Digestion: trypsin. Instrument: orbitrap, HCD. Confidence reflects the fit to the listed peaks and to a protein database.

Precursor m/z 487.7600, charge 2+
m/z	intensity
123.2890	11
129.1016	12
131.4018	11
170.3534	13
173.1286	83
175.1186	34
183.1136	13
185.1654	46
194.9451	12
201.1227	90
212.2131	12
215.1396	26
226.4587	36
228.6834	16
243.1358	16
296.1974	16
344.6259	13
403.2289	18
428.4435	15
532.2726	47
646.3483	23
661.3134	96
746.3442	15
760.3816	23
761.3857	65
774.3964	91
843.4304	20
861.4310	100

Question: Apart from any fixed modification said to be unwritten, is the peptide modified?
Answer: No modification to report.

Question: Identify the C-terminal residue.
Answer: Arginine (R).

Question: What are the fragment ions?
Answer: 175.1186 is y1 | 403.2289 is y3 | 532.2726 is y4 | 661.3134 is y5 | 774.3964 is y6 | 861.4310 is y7 | 201.1227 is b2 | 183.1136 is b2-H2O | 296.1974 is b3-H2O | 173.1286 is a2

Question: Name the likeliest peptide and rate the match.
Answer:
* LSLEELDR (confidence 99%)